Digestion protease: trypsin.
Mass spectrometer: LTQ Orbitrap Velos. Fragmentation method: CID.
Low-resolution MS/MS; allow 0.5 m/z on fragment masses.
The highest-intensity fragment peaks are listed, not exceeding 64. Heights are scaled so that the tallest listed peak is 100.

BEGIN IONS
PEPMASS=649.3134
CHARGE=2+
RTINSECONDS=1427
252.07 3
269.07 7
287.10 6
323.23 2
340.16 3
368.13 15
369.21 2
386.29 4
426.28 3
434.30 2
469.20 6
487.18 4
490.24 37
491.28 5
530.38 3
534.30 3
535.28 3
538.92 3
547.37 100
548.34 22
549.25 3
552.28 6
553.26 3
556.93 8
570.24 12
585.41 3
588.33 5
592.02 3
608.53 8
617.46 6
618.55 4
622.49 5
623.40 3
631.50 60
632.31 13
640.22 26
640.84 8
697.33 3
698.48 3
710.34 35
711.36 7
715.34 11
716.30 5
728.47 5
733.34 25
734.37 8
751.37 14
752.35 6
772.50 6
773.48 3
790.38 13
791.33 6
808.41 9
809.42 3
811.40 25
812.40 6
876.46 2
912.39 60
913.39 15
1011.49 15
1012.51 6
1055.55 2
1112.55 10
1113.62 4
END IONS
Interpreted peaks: y4 at 490.24 | y5 +G at 547.37 | y6 +Y at 710.34 | y7 +T at 811.40 | y8 +T at 912.39 | y9 +V at 1011.49 | y10 +T at 1112.55 | y10 2+ at 556.93 | b3 +GQT at 287.10 | b4 +V at 386.29 | b5 +T at 487.18 | b6 +T at 588.33 | b7 +Y at 751.37 | b8 +G at 808.41 | b3-H2O at 269.07 | b4-H2O at 368.13 | b5-H2O at 469.20 | b6-H2O at 570.24 | b7-H2O at 733.34 | b8-H2O at 790.38 | p-H2O 2+ at 640.22 | y4 isotope at 491.28 | y5 isotope at 548.34 | y6 isotope at 711.36 | b7 isotope at 752.35 | b8 isotope at 809.42 | y7 isotope at 812.40 | y8 isotope at 913.39 | y9 isotope at 1012.51 | y10 isotope at 1113.62
Possible peptides:
#1 GQTVTTYGPAM[+15.9949]R: firm, 99%
Modifications: oxidation on M11
Elemental formula: C54H88N16O19S
Theoretical neutral mass: 1296.6132 Da
Cleavages seen: 7 of 11
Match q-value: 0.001
Measured neutral mass: 1296.612 Da
Residues the ladder does not order: G1-Q2, P9-R12